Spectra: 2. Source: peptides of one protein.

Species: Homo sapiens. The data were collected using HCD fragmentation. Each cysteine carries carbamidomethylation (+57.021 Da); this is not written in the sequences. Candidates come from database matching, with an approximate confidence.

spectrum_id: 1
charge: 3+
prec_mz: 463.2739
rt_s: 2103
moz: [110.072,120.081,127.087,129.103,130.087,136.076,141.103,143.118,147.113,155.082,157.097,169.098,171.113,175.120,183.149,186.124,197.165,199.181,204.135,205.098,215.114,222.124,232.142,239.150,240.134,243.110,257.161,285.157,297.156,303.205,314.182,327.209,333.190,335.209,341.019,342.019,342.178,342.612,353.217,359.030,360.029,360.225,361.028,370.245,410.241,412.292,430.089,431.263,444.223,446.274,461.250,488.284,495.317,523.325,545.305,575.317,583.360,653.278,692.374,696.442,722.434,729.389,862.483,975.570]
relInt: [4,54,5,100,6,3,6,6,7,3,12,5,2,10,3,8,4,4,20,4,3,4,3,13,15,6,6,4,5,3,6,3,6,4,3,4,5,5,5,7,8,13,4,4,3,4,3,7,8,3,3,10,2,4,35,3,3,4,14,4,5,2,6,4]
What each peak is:
147.11	y(1)
204.14	y(2)
303.21	y(3)
360.23	y(4)
431.26	y(5)
488.28	y(6)
545.31	y(7)
692.37	y(8)
862.48	y(10)
975.57	y(11)
171.11	b(1)
285.16	b(3)
583.36	b(6)
696.44	b(7)
129.10	y(1)-H2O
130.09	y(1)-NH3
186.12	y(2)-H2O
143.12	a(1)
257.16	a(3)
243.11	GGAG internal
412.29	KIGL internal
120.08	immonium F
Proposed peptides:
1) (ac)-KGGKIGLFGGAGVGK: 0.99

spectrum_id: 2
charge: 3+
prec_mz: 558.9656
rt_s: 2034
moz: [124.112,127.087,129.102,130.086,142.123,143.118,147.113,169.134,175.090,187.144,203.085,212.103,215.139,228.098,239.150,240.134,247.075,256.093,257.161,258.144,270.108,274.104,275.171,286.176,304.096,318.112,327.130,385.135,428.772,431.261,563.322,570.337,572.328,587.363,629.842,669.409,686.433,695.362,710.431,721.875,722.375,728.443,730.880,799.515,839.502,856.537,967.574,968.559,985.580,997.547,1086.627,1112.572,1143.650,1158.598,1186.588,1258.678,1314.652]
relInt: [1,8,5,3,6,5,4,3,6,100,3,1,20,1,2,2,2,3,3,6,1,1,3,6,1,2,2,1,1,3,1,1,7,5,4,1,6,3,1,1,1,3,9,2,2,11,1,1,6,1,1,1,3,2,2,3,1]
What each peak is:
431.26	y(4)
587.36	y(5)
686.43	y(6)
799.52	y(7)
856.54	y(8)
428.77	y(8)^2+
985.58	y(9)
1086.63	y(10)
1143.65	y(11)
572.33	y(11)^2+
1258.68	y(12)
629.84	y(12)^2+
695.36	y(13)^2+
730.88	y(14)^2+
215.14	b(2)
286.18	b(3)
570.34	y(5)-NH3
669.41	y(6)-NH3
967.57	y(9)-H2O
968.56	y(9)-NH3
563.32	y(11)-H2O^2+
721.88	y(14)-H2O^2+
187.14	a(2)
175.09	AM-CO internal
203.09	AM internal
247.08	MD internal
256.09	DGT-H2O internal
257.16	QK internal
274.10	DGT internal
304.10	MDG internal
318.11	AMD internal
722.38	y(14)-H2O^2+ 13C
Proposed peptides:
1) TIAMDGTEGLVRGQKV: 0.99

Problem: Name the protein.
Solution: ATP synthase F(1) complex subunit beta, mitochondrial (ATP5F1B, P06576).

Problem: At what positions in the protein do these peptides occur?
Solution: TIAMDGTEGLVRGQKV (110-125), KGGKIGLFGGAGVGK (198-212).

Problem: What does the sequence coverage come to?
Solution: Coverage 6% (31/529 residues).